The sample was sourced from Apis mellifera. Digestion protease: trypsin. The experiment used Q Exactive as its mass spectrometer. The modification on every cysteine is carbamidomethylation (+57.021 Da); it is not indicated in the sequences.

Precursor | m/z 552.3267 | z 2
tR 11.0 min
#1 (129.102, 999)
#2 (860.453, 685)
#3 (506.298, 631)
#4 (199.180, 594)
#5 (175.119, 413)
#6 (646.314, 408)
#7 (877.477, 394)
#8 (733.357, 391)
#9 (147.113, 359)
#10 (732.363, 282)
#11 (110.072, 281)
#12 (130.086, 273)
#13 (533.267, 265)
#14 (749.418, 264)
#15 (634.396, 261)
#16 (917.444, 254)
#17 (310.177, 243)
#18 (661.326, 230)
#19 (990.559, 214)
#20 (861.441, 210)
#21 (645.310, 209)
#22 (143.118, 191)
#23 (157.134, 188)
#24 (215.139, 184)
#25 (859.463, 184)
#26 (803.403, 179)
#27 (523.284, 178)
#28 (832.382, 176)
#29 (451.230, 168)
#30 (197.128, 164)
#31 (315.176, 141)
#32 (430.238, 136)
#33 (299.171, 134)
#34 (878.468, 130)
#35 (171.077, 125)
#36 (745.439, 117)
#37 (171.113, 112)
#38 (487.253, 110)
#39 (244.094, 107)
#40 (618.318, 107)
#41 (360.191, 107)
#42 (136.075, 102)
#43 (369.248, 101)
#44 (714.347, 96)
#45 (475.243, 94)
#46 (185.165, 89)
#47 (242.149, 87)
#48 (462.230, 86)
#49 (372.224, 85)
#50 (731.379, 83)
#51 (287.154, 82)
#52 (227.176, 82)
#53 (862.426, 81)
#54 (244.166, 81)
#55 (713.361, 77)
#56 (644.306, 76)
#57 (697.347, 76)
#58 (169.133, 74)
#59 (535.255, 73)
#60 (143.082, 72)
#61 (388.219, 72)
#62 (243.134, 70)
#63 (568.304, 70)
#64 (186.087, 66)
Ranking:
1. IIQDKPVYK | very strong
PTMs: none
Elemental formula: C52H86N12O14
Precursor mass error: +0.2 ppm
Cleavages seen: 7 of 8
Source protein: Lipase maturation factor (724741, A0A7M7G7I7)
Location: 591-599
Peak labels:
| m/z | ion |
|---|---|
| 129.102 | y1-H2O |
| 130.086 | y1-NH3 |
| 136.075 | immonium Y |
| 147.113 | y1 |
| 199.180 | a2 |
| 227.176 | b2 |
| 310.177 | y2 |
| 360.191 | internal-PVY |
| 430.238 | y7-H2O++ |
| 506.298 | y4 |
| 634.396 | y5 |
| 749.418 | y6 |
| 859.463 | y7-H2O |
| 860.453 | y7-NH3 |
| 877.477 | y7 |
| 990.559 | y8 |